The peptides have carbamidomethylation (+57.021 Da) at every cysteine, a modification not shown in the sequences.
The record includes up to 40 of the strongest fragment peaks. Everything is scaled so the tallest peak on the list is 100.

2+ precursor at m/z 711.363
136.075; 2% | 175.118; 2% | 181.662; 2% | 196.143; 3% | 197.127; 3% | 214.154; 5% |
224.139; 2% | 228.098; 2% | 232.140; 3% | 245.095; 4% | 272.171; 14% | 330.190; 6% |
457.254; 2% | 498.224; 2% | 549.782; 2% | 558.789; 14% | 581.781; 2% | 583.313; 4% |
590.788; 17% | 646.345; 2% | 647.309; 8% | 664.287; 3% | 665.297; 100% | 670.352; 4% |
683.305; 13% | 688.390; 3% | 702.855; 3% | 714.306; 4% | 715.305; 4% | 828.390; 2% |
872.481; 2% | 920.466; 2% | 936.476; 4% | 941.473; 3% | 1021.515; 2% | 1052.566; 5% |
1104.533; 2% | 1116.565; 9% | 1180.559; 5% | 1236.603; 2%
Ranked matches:
* QLPM(+15.99)TM(+15.99)LETIGR, probability 90%
Monoisotopic mass: 1420.7054 Da
Protein match: Conserved protein (Rv1871c, P95144)
Protein positions: 26-37
Organism: Mycobacterium tuberculosis
Observed mass: 1420.711 Da
Assignments: 590.788 is y10 2+ | 558.789 is y10-CH4SO 2+ | 1116.565 is y10-CH4SO | 1180.559 is y10 | 214.154 is a2 | 936.476 is y8 | 232.140 is y2 | 702.855 is precursor-NH3 2+ | 688.390 is y6 | 175.118 is y1 | 872.481 is y8-CH4SO | 581.781 is y10-H2O 2+ | 224.139 is b2-H2O

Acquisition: The sample was obtained from Mycobacterium tuberculosis H37Rv. Enzyme used for proteolysis: trypsin. The instrument in this experiment was Orbitrap Eclipse.